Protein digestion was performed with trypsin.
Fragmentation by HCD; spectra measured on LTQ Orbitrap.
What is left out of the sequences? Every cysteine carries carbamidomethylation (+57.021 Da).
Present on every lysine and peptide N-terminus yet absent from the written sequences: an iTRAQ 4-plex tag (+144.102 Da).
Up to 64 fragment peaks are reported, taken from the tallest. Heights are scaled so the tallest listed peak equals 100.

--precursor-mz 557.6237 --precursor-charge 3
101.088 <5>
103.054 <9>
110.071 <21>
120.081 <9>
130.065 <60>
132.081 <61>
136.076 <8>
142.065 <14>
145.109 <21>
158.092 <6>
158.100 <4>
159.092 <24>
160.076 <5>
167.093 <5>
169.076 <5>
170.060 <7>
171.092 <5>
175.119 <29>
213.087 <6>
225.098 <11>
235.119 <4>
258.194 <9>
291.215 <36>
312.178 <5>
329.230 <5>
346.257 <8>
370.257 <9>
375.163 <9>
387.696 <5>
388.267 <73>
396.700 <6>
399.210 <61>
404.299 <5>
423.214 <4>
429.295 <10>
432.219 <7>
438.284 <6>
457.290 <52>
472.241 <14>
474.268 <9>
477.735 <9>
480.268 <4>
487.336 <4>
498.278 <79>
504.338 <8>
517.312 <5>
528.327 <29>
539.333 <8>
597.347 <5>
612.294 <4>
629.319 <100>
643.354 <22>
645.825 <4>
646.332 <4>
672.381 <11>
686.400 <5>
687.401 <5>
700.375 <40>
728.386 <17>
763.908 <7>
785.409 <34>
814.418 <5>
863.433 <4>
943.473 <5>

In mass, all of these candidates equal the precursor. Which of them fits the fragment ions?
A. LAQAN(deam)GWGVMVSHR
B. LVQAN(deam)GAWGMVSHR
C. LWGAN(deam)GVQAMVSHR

LAQAN(deam)GWGVMVSHR, candidate A. The counts of b and y ions that match are 14 for A, 7 for B and 6 for C.

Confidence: near certain
Fragment assignments:
ion	m/z
y1+	175.119
y2+	312.178
y3+	399.210
y4+	498.278
y5+	629.319
y6+	728.386
y7+	785.409
b1+	258.194
b2+	329.230
b3+	457.290
b4+	528.327
b5+	643.354
b6+	700.375
b8+	943.473
y1-NH3+	158.092
y4-H2O+	480.268
y5-NH3+	612.294
y8-NH3++	477.735
a3+	429.295
a6+	672.381
internal SH	225.098
imm. H	110.071
imm. W	159.092
cleaved tag	145.109